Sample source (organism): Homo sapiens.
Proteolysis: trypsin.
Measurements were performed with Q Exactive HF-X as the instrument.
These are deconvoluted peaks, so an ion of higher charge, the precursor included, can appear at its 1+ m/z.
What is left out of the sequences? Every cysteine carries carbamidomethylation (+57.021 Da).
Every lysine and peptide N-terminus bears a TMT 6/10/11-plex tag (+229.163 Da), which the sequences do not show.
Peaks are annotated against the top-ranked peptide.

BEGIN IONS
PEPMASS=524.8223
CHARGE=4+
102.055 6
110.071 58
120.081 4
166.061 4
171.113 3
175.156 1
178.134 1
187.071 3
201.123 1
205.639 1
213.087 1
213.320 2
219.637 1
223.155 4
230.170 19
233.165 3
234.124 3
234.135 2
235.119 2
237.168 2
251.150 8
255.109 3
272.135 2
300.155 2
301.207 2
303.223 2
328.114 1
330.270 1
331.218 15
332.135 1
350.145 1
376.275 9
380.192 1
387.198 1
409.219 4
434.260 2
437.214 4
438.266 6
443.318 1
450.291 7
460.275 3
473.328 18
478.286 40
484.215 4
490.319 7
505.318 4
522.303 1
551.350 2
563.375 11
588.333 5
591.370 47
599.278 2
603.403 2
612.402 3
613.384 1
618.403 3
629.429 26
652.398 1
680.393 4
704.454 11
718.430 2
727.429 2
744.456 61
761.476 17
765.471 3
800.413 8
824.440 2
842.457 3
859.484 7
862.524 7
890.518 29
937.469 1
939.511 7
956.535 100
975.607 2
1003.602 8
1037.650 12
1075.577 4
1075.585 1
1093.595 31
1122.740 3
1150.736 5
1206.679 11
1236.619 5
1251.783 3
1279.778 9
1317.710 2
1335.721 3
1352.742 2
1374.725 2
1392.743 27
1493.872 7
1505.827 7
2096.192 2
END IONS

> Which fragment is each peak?
376.28  y1 +K
490.32  y2 +N
603.40  y3 +L
718.43  y4 +D
301.21  b1 +A
438.27  b2 +H
219.64  b2^2+
551.35  b3 +L
680.39  b4 +E
1037.65  b5 +K
1150.74  b6 +L
1279.78  b7 +E
1493.87  b9 +VD
652.40  a4
1122.74  a6
1251.78  a7
102.06  imm. E
110.07  imm. H
230.17  intact tag

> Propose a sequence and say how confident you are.
1. AHLEKLEVDLNK 99%

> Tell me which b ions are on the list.
b1, b2, b3, b4, b5, b6, b7 and b9.

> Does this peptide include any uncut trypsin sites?
The enzyme failed to cut after K5, giving a count of 1.